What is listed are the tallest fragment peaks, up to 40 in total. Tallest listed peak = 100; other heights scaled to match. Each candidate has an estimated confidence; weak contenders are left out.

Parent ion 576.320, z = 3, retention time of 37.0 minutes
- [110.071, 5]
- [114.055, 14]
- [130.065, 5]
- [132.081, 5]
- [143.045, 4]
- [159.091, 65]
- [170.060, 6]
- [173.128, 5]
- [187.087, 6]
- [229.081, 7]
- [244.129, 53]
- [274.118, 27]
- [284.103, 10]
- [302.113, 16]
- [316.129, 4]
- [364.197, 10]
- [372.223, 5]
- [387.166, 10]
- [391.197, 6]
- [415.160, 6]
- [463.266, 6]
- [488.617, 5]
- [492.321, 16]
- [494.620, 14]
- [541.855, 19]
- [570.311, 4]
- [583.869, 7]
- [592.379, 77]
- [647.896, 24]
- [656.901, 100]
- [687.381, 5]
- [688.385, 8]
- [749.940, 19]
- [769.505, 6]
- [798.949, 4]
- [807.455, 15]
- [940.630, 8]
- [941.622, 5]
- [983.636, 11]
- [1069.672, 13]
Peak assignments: y2 at 244.129, y3 at 372.223, y6 at 769.505, y8 at 983.636, y8^2+ at 492.321, y9^2+ at 541.855, y10^2+ at 592.379, y11^2+ at 656.901, y12^2+ at 749.940, y13^2+ at 807.455, b1 at 114.055, b2 at 229.081, b3 at 415.160, y10-17^2+ at 583.869, y11-18^2+ at 647.896, a3 at 387.166, p-18^3+ at 570.311, DW-28 internal at 274.118, DW internal at 302.113, WE internal at 316.129, W immonium at 159.091
Candidate: (ac)-ADWETVTILRKKPQ 99%
Modified residues: acetylation on the N-terminus
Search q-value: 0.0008

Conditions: Origin (species): Diaphorina citri. Which protease was used? None; the peptides were measured undigested. MS instrument: Orbitrap Fusion Lumos.